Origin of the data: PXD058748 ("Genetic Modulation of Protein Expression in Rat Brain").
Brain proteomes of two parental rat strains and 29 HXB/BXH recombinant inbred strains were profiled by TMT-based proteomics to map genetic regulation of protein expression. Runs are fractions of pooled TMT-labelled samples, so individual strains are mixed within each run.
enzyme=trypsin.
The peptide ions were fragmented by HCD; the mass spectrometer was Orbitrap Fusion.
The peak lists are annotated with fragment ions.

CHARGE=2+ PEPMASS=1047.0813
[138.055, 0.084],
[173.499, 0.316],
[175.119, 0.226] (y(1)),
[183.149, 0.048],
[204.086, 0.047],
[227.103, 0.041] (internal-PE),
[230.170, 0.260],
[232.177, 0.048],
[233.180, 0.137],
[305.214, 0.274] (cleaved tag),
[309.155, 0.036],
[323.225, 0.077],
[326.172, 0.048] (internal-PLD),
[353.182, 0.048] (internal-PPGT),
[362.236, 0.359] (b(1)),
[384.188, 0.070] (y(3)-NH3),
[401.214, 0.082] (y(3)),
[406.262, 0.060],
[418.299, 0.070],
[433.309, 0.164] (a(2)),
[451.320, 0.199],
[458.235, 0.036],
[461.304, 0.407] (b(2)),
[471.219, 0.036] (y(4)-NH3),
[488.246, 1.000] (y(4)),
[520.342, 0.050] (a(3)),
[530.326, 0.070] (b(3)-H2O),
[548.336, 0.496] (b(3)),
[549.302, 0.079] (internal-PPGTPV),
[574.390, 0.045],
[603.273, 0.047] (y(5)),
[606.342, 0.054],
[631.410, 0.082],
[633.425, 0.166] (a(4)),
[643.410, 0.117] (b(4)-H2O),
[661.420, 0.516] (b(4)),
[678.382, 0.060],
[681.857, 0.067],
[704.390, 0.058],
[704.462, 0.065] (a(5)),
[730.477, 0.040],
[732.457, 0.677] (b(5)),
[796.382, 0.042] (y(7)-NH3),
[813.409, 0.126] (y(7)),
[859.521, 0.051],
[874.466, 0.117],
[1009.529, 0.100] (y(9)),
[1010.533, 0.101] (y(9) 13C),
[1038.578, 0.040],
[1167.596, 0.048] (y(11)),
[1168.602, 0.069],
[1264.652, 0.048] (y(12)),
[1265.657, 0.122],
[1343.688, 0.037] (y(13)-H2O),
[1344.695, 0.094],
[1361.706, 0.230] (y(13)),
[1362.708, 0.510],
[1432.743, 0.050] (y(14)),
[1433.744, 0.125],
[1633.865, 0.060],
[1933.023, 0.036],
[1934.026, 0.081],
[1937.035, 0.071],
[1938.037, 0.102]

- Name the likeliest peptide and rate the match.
  1. [+304.2071]-GVSLAPPGTPVPLDSPER: very high, 99%

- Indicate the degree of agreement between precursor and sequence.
  A theoretical m/z of 1047.0817 puts the error at -0.4 ppm.

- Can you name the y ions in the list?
  y1, y3, y4, y5, y7, y9, y11, y12, y13 and y14.

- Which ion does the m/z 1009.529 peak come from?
  You are looking at y(9) at m/z 1009.529, which corresponds to the last 9 residues (PVPLDSPER), charge 1+.

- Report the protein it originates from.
  RING finger protein 39 (Rnf39, Q920M2), residues 181 to 198.